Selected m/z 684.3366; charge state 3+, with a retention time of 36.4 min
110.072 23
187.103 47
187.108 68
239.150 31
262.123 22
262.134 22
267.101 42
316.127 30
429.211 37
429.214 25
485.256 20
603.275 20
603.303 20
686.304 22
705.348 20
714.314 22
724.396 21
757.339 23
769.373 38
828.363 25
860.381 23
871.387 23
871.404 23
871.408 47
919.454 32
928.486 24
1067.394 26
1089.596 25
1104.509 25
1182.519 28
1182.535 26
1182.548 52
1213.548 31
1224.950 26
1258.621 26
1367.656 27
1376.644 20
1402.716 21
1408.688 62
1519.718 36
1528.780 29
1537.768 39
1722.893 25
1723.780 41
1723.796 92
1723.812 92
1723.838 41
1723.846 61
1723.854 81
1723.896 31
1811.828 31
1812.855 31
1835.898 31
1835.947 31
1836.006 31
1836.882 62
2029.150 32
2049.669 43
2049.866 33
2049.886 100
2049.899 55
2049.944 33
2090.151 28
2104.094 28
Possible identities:
- DVIWELLNHAQEHFGKD 99%
Formula: C93H135N25O28; Precursor error: -1.4 ppm; Intensity explained: 25%; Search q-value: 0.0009; From protein: Serotransferrin (TF, Q29443); Protein's organism: Bos taurus; Precursor neutral mass: 2049.988 Da
Marked peaks:
- y(2), 262.134
- y(5), 603.275
- y(7), 860.381
- y(10), 1182.535
- y(12), 1408.688
- y(13), 1537.768
- y(13)(2+), 769.373
- y(14), 1723.812
- y(15), 1836.882
- y(6)-H2O, 714.314
- y(13)-H2O, 1519.718
- a(2), 187.108
- internal IWE, 429.211
- imm. H, 110.072

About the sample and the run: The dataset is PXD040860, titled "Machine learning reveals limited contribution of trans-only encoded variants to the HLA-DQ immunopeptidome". The specimen is from Homo sapiens. Conditions of this sample: run type: fraction series; strain: IHW09013; material: HLA-homozygous B lymphoblastoid cells; medium: RPMI with 15% fetal bovine serum and sodium pyruvate; extract: HLA-DQ-bound peptides (SPVL3 antibody affinity eluate); fraction: RP-HPLC fraction 26. The spectra come from peptides that were not subjected to protease digestion. Acquisition instrument: TripleTOF 5600.